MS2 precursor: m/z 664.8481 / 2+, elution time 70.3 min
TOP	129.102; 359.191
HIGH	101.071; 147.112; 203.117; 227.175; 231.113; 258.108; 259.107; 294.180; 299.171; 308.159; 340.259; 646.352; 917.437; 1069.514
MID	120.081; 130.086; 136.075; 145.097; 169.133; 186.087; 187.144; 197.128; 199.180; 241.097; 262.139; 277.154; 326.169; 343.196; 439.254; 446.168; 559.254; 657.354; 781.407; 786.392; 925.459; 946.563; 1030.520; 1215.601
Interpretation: IGQLMENAIPDK [high, 99%]
Chemical formula: C57H97N15O19S
Mass error: +0.8 ppm
Matched intensity: 41%
Bond coverage: 7 of 11
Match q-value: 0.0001
Protein: Ubiquinol--cytochrome c reductase, cytochrome c1 (VC_0575, Q9KUE6)
Location: 86-97
Taxon: Vibrio cholerae
Observed mass: 1327.682 Da
Peak labels: 101.071 is Q immonium; 129.102 is y1-H2O; 130.086 is y1-NH3; 147.112 is y1; 262.139 is y2; 299.171 is b3; 326.169 is int(IPD); 359.191 is y3; 446.168 is int(MENA); 657.354 is y6; 917.437 is y8; 1030.520 is y9; 1215.601 is y11

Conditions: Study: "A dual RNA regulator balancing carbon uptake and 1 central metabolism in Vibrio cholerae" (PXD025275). Sample species: Vibrio cholerae O1 biovar El Tor str. N16961. Experimental condition: material: cell lysate immunoprecipitate; genotype: wild type with empty vector control; treatment: anti-FLAG pull-down; medium: LB; time: mid-log phase. Protease: trypsin. Mass spectrometer: Q Exactive Plus. Fragmentation method: HCD.